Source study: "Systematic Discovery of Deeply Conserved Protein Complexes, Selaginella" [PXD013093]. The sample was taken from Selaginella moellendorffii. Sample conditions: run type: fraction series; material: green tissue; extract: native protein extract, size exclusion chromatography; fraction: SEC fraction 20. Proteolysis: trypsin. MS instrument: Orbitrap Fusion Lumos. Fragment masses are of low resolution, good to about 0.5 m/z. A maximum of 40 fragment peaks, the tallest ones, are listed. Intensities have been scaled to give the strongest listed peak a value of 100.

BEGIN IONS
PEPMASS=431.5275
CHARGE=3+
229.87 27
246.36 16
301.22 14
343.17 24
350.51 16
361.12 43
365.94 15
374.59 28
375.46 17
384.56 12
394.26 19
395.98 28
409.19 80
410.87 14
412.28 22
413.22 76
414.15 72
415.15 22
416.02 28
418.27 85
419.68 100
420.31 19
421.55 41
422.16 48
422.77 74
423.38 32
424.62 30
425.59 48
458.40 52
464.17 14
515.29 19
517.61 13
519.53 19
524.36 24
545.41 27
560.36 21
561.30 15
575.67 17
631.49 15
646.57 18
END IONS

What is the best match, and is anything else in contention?
YM[Oxidation]HGAATSPDAR - good

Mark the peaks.
229.87 → y4(2+)
246.36 → y2
361.12 → y3
365.94 → b7-H2O(2+)
418.27 → b8(2+)
420.31 → a3
425.59 → p-H2O(3+)
458.40 → y4
524.36 → b10(2+)
545.41 → y5
646.57 → y6

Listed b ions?
b8 and b10.

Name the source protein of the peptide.
Xylose isomerase (SELMODRAFT_161472, D8T6H4), residues 192 to 203; number of other genes with the same peptide: 1.

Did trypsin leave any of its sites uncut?
There are none.